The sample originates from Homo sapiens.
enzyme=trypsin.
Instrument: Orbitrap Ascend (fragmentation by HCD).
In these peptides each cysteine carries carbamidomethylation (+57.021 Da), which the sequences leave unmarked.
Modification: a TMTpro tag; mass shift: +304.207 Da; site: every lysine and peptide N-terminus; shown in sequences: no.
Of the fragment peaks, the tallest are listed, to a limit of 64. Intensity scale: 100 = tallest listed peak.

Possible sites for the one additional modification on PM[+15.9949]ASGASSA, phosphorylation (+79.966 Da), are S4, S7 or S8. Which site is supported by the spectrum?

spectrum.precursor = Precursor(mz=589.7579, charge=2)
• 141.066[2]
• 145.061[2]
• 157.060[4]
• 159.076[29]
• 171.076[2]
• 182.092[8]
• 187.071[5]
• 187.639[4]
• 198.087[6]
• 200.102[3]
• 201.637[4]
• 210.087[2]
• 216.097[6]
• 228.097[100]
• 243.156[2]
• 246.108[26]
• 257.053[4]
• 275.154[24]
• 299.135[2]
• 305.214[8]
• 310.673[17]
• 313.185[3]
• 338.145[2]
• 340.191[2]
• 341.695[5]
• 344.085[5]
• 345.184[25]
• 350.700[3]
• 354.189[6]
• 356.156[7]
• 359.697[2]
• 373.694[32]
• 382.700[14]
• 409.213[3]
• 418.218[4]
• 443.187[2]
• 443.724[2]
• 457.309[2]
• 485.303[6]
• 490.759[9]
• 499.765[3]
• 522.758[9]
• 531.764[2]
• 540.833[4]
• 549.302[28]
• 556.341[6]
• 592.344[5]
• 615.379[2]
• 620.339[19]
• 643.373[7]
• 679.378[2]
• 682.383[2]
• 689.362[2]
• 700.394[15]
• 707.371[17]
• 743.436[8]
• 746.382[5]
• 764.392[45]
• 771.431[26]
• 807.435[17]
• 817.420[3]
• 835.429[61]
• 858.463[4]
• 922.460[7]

Modification at S8 explains y2 at 257.053 and b7 at 922.460; modification at S7 does not. The evidence from b4 at 707.371, b5 at 764.392 and b6 at 835.429 fits S8 and not S4. The location is S8: PM[+15.9949]ASGASS[+79.9663]A.

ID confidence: 0.99
Assigned peaks: 159.08 = y2-98; 198.09 = internal ASG-18; 216.10 = internal ASG; 246.11 = y3-98; 257.05 = y2; 305.21 = whole tag; 344.09 = y3; 485.30 = b2-64; 549.30 = b2; 556.34 = b3-64; 592.34 = a3; 620.34 = b3; 643.37 = b4-64; 679.38 = a4; 689.36 = b4-18; 700.39 = b5-64; 707.37 = b4; 746.38 = b5-18; 764.39 = b5; 771.43 = b6-64; 807.44 = a6; 817.42 = b6-18; 835.43 = b6; 858.46 = b7-64; 922.46 = b7